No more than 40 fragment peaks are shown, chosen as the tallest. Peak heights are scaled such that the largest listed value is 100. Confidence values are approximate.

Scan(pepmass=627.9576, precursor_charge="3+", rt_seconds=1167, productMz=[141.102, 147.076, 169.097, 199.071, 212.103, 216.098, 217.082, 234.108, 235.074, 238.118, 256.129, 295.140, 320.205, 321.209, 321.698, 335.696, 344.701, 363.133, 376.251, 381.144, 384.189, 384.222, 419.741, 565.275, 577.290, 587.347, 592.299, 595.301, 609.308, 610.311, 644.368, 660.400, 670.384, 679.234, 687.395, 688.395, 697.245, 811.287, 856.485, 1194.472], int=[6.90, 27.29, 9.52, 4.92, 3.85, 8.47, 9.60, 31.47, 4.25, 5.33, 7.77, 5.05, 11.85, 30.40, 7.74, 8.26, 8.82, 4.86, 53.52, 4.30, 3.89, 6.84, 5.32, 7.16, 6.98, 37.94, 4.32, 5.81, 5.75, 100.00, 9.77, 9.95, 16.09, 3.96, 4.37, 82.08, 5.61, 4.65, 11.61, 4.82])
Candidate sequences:
1) (+304.21)-APNTPASGANGDGSM(+15.99)SQ (confidence 0.99)
Formula: C68[13C]7H121N21[15N]2O31S | Share of listed intensity explained: 61% | Bonds covered: 9 of 16 | Organism: Achromobacter lyticus | Specificity: one end was not made by the enzyme | Residues whose order the peaks leave open: P2-N3, P5-A6, S7-A9, G11-S14
Annotated peaks:
mz,ion
688.395,b4
376.251,b1
587.347,b3
234.108,y2
147.076,y1
670.384,b4-H2O
856.485,b6
660.400,a4
217.082,y2-NH3
169.097,internal-PA
216.098,y2-H2O
256.129,internal-PAS
141.102,internal-PA-CO
697.245,y7
238.118,internal-PAS-H2O
363.133,y3-H2O
1194.472,y13
811.287,y8
381.144,y3
235.074,internal-SM(+15.99)
679.234,y7-H2O
384.189,internal-NTPA
212.103,internal-PN

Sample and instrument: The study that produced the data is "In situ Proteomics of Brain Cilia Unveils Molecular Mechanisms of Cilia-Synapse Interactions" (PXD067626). The origin of the sample is Mus musculus. Experimental condition: extract: streptavidin-enriched biotinylated proteins. The protease here was trypsin. Peptides were fragmented with HCD.